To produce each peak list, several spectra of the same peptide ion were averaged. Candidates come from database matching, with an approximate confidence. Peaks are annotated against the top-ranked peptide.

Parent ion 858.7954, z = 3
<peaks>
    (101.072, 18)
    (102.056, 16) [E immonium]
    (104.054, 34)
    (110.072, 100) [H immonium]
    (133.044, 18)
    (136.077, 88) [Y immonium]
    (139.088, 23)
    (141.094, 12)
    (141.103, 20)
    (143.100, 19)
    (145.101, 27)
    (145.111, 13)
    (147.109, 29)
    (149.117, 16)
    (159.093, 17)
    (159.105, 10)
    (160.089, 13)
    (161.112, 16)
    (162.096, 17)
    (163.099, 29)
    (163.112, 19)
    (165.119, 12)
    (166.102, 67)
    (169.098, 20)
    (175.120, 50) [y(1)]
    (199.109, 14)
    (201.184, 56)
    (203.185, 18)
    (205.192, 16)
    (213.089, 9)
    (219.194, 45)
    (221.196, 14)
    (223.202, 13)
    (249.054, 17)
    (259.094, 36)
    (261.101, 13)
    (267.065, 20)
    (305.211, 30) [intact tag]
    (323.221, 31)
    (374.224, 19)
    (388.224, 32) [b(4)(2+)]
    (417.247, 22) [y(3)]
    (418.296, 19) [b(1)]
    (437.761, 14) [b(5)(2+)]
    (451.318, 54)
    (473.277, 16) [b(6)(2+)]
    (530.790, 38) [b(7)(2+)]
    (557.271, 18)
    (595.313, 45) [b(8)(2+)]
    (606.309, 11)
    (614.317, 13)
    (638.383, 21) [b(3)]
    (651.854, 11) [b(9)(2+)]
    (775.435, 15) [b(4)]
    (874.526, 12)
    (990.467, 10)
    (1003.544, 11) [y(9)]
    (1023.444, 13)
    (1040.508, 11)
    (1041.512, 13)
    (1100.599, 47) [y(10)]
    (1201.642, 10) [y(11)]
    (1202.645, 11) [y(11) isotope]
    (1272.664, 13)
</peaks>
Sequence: [iTRAQ8plex]-LYGHVADELATPSSAILDIER (confident)
Modified residues: an iTRAQ 8-plex tag on the N-terminus
Chemical formula: C107[13C]7H184N29[15N]O37
Monoisotopic mass: 2573.3644 Da
Cleavages seen: 13 of 20
Species: Escherichia coli
Stretches of unproven order: Y2-G3, S13-D18, I19-E20

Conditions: organism=Escherichia coli. Fragmentation was done with HCD.